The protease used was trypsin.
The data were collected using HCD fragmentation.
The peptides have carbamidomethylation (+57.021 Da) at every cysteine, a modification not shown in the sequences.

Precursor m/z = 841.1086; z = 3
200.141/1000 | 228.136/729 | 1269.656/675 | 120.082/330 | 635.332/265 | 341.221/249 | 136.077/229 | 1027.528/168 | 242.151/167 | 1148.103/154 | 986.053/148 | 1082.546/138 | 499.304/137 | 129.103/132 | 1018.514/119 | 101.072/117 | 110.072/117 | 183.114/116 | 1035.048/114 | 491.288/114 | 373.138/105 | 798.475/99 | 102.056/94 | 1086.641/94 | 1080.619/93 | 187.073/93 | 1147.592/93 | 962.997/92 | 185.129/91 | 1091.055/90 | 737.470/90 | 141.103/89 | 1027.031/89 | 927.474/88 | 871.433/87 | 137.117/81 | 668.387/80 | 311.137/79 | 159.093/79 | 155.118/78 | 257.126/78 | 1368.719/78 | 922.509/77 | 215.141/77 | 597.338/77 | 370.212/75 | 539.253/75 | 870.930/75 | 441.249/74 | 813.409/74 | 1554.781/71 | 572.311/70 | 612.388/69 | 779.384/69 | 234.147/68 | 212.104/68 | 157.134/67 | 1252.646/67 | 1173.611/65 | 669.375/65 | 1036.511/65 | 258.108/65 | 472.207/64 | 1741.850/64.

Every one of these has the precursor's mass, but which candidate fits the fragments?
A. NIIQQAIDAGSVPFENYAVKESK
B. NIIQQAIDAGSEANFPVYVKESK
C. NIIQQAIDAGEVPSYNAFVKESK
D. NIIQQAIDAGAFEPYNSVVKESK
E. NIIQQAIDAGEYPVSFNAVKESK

Pick C, NIIQQAIDAGEVPSYNAFVKESK.

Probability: 99%
Assignments:
  101.072 imm. Q
  102.056 imm. E
  120.082 imm. F
  129.103 y1-H2O
  136.077 imm. Y
  157.134 int AI-CO
  185.129 int AI
  187.073 int DA
  200.141 a2
  228.136 b2
  234.147 y2
  242.151 int IQ
  257.126 int QQ
  258.108 int AGE
  341.221 b3
  370.212 int IQQ
  373.138 int DAGE
  441.249 int IQQA
  491.288 y4
  597.338 b5
  635.332 y11++
  668.387 b6
  813.409 y15++
  870.930 y16++
  871.433 y16++ 13C
  922.509 y8
  927.474 y17++
  962.997 y18++
  1018.514 y19-NH3++
  1027.031 y19++
  1027.528 y19++ 13C
  1082.546 y20-NH3++
  1091.055 y20++
  1147.592 y21++
  1148.103 y21++ 13C
  1252.646 b12
  1269.656 y11
  1368.719 y12
  1554.781 y14